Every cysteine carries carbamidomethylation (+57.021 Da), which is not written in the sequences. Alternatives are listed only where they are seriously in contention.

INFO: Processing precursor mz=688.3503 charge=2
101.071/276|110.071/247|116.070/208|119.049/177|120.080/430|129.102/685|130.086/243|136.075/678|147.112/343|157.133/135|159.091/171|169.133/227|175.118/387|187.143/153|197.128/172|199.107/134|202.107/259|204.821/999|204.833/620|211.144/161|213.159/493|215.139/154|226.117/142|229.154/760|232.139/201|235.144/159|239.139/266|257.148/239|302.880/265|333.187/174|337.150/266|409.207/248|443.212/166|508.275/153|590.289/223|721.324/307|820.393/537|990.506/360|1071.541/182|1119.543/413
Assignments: 116.070 a1, 175.118 y1, 229.154 a2, 239.139 b2-H2O, 257.148 b2, 333.187 y3, 443.212 b4, 590.289 y6, 721.324 y7, 820.393 y8, 990.506 y10, 1119.543 y11
Sequence: [Acetyl]-TIEGIVMAADSAR (confidence 0.80)
Neutral mass: 1374.686 Da

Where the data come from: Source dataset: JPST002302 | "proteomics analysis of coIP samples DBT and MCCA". The sample is from Mus musculus. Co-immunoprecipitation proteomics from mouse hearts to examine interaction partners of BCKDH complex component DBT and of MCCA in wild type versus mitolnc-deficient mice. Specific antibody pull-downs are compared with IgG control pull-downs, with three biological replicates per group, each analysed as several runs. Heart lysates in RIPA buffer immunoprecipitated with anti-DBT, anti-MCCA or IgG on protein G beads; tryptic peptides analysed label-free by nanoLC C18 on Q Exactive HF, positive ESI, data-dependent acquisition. Conditions of this sample: genotype: wild type; treatment: IgG control pull-down. Digested with trypsin. The method of fragmentation was HCD.